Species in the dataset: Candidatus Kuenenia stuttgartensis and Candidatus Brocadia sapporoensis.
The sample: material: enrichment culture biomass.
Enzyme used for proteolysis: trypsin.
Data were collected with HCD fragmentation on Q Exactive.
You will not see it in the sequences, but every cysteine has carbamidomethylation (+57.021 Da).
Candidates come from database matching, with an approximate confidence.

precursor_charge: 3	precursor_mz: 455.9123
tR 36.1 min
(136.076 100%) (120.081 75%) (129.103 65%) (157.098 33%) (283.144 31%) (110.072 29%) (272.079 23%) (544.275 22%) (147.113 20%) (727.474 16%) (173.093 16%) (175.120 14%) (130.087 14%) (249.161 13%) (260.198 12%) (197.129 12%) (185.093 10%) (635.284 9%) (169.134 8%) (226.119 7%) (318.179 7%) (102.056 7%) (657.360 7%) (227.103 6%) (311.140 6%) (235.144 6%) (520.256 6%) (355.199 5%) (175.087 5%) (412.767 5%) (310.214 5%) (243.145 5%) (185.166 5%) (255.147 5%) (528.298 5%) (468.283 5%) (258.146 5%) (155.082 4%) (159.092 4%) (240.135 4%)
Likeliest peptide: FYVGNKLPEGNK, 90%
Elemental formula: C63H96N16O18; Precursor mass error: +4.5 ppm; Backbone bonds with an ion: 5 of 11; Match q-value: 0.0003; Precursor neutral mass: 1364.715 Da; Residues the ladder does not order: F1-Y2, V3-K6, P8-E9, G10-N11
Matched peaks: 136.076 (Imm-Y) | 120.081 (Imm-F) | 129.103 (y1-H2O+) | 157.098 (int. VG) | 283.144 (a2+) | 544.275 (y5+) | 147.113 (y1+) | 130.087 (y1-NH3+) | 318.179 (y3+) | 102.056 (Imm-E) | 657.360 (y6+) | 227.103 (int. PE) | 311.140 (b2+) | 243.145 (y2-H2O+) | 528.298 (y10++) | 468.283 (int. KLPE)